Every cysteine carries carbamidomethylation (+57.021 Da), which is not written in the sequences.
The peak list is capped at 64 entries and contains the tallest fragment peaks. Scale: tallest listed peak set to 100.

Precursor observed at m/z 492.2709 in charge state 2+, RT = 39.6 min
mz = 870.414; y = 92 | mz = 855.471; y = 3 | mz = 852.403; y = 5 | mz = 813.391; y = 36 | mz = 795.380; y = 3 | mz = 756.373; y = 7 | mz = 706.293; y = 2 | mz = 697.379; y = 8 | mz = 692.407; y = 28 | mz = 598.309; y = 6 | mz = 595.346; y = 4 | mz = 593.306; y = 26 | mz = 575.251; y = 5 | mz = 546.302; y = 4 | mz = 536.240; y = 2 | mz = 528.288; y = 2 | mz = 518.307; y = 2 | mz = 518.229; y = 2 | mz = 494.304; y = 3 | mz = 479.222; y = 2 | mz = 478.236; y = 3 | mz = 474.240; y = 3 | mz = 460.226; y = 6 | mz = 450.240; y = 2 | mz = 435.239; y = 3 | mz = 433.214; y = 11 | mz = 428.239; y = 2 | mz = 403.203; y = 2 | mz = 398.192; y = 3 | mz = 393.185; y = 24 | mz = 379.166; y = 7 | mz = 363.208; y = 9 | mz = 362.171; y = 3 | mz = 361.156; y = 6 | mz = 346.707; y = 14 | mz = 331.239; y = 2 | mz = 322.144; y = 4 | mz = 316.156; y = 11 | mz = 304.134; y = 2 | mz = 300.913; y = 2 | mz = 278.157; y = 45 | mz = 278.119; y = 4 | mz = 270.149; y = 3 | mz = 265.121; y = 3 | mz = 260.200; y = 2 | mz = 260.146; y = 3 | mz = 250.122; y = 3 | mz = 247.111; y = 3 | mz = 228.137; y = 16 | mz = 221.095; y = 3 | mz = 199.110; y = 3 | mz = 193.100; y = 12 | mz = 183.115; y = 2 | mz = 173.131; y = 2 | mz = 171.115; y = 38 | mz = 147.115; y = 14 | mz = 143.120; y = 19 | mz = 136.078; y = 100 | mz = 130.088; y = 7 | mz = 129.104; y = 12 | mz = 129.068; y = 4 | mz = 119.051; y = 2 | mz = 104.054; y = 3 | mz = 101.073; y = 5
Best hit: GAYPTYALK
Conf.: 99%
Calculated monoisotopic mass: 982.5124 Da; Intensity explained: 32%; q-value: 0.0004; Taxon: Carnobacterium maltaromaticum; Neutral mass: 982.527 Da; Order not shown by the fragments: G1-A2, P4-T5
Interpreted peaks:
* 101.073 = a2
* 129.068 = b2
* 129.104 = y1-H2O
* 130.088 = y1-NH3
* 136.078 = immonium Y
* 147.115 = y1
* 260.200 = y2
* 331.239 = y3
* 346.707 = y6^2
* 428.239 = y7^2
* 433.214 = int. AYPT
* 494.304 = y4
* 546.302 = int. PTYAL
* 692.407 = y6
* 855.471 = y7

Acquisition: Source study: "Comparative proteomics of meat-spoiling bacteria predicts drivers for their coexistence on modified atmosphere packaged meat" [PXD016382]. Sample conditions: material: bacterial cells; medium: meat simulation medium; time: exponential growth phase. Protease: trypsin. The peptide ions were fragmented by HCD; the mass spectrometer was Q Exactive HF-X.